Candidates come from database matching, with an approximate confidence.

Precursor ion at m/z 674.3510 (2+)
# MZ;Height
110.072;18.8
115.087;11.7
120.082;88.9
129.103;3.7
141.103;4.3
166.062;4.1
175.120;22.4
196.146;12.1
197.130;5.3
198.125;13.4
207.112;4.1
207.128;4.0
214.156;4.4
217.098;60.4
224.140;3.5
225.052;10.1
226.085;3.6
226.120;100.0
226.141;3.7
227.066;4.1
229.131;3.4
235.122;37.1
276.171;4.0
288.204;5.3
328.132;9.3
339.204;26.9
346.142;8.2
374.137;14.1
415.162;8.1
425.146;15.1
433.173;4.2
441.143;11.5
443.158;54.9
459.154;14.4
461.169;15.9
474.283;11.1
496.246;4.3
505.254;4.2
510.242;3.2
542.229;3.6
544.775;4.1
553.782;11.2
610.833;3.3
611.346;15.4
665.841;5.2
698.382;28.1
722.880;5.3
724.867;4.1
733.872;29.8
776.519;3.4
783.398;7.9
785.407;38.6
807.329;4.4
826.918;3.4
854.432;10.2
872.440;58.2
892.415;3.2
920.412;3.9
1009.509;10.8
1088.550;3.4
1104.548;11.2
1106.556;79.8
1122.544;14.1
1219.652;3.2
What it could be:
1) QLPHSSSHWLR	very strong
Modifications: none | Formula: C60H90N20O16 | Theoretical neutral mass: 1346.6844 Da | Precursor error: +2.3 ppm | Bonds covered: 10 of 10 | Protein match: Melanocyte protein PMEL (PMEL, P40967) | Location: 629-639 | Species: Homo sapiens | Neutral mass: 1346.687 Da | Residues whose order the peaks leave open: none
Labelled peaks: immonium H at 110.072, y1 at 175.120, a2 at 214.156, b2-H2O at 224.140, y2 at 288.204, b3 at 339.204, y3 at 474.283, y8-H2O^2 at 496.246, y8^2 at 505.254, y9-H2O^2 at 544.775, y9^2 at 553.782, y4 at 611.346, precursor-NH3^2 at 665.841, y5 at 698.382, y6 at 785.407, y7-H2O at 854.432, y7 at 872.440, y8 at 1009.509, y9-H2O at 1088.550, y9 at 1106.556, y10 at 1219.652

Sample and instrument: The sample comes from Homo sapiens. MS2 fragmentation method: HCD.